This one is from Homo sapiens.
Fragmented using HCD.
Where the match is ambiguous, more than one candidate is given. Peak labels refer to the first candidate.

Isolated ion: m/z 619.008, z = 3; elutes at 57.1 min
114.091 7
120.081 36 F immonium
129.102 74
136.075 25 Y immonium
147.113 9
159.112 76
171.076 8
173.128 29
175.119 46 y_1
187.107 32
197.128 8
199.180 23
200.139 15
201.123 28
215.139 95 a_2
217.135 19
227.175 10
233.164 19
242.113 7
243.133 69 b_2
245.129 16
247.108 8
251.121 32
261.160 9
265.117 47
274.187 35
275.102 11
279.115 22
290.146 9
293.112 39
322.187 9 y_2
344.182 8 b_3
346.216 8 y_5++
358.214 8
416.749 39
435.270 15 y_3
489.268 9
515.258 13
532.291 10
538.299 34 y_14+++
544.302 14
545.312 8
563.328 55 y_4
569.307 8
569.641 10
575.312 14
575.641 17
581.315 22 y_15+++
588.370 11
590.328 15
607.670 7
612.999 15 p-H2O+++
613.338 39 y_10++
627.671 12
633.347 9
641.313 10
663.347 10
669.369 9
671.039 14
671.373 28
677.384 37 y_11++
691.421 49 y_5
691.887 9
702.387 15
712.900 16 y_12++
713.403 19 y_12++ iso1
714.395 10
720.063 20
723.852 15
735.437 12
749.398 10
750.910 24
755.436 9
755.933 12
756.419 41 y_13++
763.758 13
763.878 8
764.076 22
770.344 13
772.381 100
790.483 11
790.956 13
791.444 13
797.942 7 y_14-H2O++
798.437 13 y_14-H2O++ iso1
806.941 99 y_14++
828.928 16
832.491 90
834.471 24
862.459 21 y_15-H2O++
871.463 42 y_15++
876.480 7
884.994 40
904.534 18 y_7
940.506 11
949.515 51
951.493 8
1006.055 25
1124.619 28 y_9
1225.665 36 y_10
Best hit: IETSAKTGYNVKQLFR
Est. probability: 0.99
Lower-ranked matches: nothing close
Formula: C83H135N23O25
Calculated monoisotopic mass: 1853.9999 Da
Explained intensity: 38%
Source protein: Ras-related protein Rab-6B (RAB6B, Q9NRW1)
Observed mass: 1854.002 Da
Order not shown by the fragments: G8-Y9, N10-V11